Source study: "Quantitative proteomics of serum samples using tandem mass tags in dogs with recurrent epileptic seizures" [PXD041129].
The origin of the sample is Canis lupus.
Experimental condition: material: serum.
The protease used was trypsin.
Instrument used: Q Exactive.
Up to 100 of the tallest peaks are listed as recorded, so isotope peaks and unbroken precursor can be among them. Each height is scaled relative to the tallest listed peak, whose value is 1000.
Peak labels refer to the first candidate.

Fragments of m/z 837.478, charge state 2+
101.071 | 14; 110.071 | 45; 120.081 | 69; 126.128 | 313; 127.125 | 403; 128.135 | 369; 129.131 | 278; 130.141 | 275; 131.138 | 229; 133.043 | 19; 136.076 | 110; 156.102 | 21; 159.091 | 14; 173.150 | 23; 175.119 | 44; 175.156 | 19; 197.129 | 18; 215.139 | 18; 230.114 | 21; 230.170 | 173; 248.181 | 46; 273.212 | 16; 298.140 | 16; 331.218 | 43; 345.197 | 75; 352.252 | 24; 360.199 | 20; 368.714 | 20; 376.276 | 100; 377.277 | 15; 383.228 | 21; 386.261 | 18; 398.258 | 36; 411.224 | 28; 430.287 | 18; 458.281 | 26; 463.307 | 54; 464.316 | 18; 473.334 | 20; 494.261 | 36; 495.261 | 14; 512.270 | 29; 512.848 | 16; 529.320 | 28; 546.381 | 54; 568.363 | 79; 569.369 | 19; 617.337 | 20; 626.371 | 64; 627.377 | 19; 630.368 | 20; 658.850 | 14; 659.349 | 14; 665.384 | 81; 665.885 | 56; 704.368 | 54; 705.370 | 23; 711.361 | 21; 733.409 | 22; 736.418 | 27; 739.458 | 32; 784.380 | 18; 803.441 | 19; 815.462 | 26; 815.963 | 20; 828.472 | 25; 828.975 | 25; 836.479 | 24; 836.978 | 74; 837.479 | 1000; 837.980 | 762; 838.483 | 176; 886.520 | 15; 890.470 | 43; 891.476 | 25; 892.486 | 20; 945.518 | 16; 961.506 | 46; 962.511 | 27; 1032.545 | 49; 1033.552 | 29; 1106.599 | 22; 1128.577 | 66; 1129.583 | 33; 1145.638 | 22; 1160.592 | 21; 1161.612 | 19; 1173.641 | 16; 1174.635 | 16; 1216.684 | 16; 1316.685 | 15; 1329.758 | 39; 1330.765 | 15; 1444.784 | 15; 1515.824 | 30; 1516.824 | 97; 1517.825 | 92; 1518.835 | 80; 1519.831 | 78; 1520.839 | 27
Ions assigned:
376.276  y1 +K(tmt)
546.381  y3 +AV
945.518  y6 +YVD(na)
1145.638  y8 +TV
1216.684  y9 +A
1329.758  y10 +L
665.384  y10(2+)
345.197  b1 +(tmt)-D
458.281  b2 +L
529.320  b3 +A
630.368  b4 +T
1128.577  b8
430.287  a2
828.472  prec-H2O(2+)
837.479  prec(2+)
136.076  Y immonium
230.170  tag ion
126.128  reporter
127.125  reporter
128.135  reporter
129.131  reporter
130.141  reporter
131.138  reporter
377.277  y1 13C
665.885  y10(2+) 13C
828.975  prec-H2O(2+) 13C
837.980  prec(2+) 13C
838.483  prec(2+) 13C2
1129.583  b8 13C
1330.765  y10 13C
Best candidate: (tmt)-DLATVYVDAVK(tmt) and a sodium ion in place of a proton (+21.982 Da), position not fixed by the fragments
Reliability: probable
Species: Canis lupus
Precursor neutral mass: 1672.941 Da